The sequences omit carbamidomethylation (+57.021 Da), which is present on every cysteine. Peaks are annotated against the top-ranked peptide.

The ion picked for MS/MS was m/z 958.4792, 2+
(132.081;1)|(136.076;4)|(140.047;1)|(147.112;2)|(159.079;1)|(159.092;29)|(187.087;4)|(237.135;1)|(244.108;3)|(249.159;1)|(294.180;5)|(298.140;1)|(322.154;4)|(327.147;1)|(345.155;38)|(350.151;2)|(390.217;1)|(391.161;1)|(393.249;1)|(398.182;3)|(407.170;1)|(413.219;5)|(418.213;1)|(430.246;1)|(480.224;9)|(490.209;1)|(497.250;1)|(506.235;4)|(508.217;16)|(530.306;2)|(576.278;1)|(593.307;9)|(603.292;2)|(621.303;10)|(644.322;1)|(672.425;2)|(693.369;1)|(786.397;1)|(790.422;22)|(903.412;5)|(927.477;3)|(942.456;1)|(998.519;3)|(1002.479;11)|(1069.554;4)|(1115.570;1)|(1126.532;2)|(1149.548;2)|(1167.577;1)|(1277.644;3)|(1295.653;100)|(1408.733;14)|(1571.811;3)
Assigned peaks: 1295.65 (y11+), 345.16 (b3+), 159.09 (imm(W)), 790.42 (y6+), 508.22 (b4+), 1408.73 (y12+), 621.30 (b5+), 593.31 (a5+), 480.22 (a4+), 294.18 (y2+), 1069.55 (y9+), 136.08 (imm(Y)), 322.15 (internal WY-CO), 506.24 (internal PEAAH), 398.18 (internal HPY), 1571.81 (y13+), 1277.64 (y11-H2O+), 927.48 (y7+), 244.11 (internal GW), 998.52 (y8+), 1126.53 (b10+), 530.31 (y4+), 603.29 (b5-H2O+), 350.15 (internal WY), 147.11 (y1+), 497.25 (internal PYHV), 490.21 (b4-H2O+), 159.08 (b2+), 693.37 (y5+), 327.15 (b3-H2O+), 407.17 (internal GWY), 786.40 (y13++), 393.25 (y3+), 298.14 (internal PEA), 237.14 (internal HV)
Possible sequences:
1) TGWYLPEAAHPYHVFK 0.99
Calculated mass: 1914.9417 Da; Error: +1.1 ppm; Matched intensity: 88%; Bond coverage: 13 of 15; Precursor neutral mass: 1914.944 Da; Residues whose order the peaks leave open: T1-G2, P6-E7

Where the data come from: The sample material stems from Nematostella vectensis. Protease for the digest: trypsin. Tandem mass spectra were obtained on Q Exactive. The peak lists were processed by MaxQuant, which moves fragments of known charge to their 1+ m/z.